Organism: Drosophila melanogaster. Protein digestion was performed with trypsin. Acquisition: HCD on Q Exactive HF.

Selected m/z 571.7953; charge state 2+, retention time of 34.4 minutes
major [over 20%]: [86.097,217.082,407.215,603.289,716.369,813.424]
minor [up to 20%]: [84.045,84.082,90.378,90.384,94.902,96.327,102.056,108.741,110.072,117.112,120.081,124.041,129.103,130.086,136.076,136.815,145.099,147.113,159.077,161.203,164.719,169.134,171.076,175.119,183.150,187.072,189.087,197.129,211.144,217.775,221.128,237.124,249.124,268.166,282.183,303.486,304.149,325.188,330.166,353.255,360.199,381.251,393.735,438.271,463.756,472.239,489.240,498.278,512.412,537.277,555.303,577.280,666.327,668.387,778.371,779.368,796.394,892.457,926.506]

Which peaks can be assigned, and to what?
y1 (175.119); y3 (360.199); y4 (489.240); y5 (603.289); y6 (716.369); y7 (813.424); y7++ (407.215); y8 (926.506); y8++ (463.756); b2 (217.082); b3 (330.166); y7-NH3 (796.394); a2 (189.087); internal EG-CO (159.077); internal LP-CO (183.150); internal EG (187.072); internal LP (211.144); internal PLN (325.188); internal LPLN (438.271); E-H2O immonium (84.045); L/I immonium (86.097); E immonium (102.056)

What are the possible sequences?
TDLPLNEGQR (confidence 99%)

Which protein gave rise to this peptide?
Phosducin-like protein 2 (PhLP2, Q8MR62), residues 46 to 55.

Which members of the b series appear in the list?
b2 and b3.

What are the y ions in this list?
y1, y3, y4, y5, y6, y7 and y8.